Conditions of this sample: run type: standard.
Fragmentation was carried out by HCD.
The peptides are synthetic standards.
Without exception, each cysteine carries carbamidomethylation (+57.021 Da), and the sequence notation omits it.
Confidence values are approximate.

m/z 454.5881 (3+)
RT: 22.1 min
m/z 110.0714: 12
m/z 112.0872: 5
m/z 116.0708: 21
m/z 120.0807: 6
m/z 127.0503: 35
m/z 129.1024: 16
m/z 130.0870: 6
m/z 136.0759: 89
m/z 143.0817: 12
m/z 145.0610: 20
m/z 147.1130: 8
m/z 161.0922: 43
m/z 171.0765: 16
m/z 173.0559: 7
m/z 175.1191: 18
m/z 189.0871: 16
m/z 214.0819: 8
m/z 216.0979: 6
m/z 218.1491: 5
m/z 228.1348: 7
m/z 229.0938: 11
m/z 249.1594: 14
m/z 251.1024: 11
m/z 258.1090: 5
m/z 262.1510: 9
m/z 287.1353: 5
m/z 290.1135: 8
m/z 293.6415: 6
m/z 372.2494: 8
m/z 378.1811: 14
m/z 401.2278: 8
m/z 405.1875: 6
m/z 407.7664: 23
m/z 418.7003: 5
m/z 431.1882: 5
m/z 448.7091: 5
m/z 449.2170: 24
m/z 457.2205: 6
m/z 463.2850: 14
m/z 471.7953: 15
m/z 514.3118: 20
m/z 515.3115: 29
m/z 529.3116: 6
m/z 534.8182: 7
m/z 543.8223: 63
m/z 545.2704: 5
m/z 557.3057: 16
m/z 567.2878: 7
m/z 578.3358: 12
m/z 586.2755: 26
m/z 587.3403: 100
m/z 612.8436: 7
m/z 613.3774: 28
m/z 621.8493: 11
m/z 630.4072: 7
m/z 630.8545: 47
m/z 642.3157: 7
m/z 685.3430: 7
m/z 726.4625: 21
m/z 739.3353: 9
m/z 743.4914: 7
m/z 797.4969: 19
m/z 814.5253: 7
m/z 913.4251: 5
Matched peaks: {"175.1191": "y1", "262.1510": "y2", "630.4072": "y5", "743.4914": "y6", "372.2494": "y6^2", "814.5253": "y7", "407.7664": "y7^2", "471.7953": "y8^2", "515.3115": "y9^2", "543.8223": "y10^2", "587.3403": "y11^2", "630.8545": "y12^2", "189.0871": "b2", "401.2278": "y3-NH3", "514.3118": "y4-NH3", "613.3774": "y5-NH3", "726.4625": "y6-NH3", "797.4969": "y7-NH3", "463.2850": "y8-NH3^2", "534.8182": "y10-H2O^2", "578.3358": "y11-H2O^2", "621.8493": "y12-H2O^2", "171.0765": "b2-H2O", "258.1090": "b3-H2O", "161.0922": "a2", "127.0503": "int. SG-H2O", "145.0610": "int. SG", "216.0979": "int. SQ", "287.1353": "int. SQA", "112.0872": "Imm-R-NH3"}
Sequence: TSSGSQALVLRSR, probability 99%
PTMs: none
Intensity explained: 60%
Cleavages seen: 10 of 12
Residues whose order the peaks leave open: V9-R11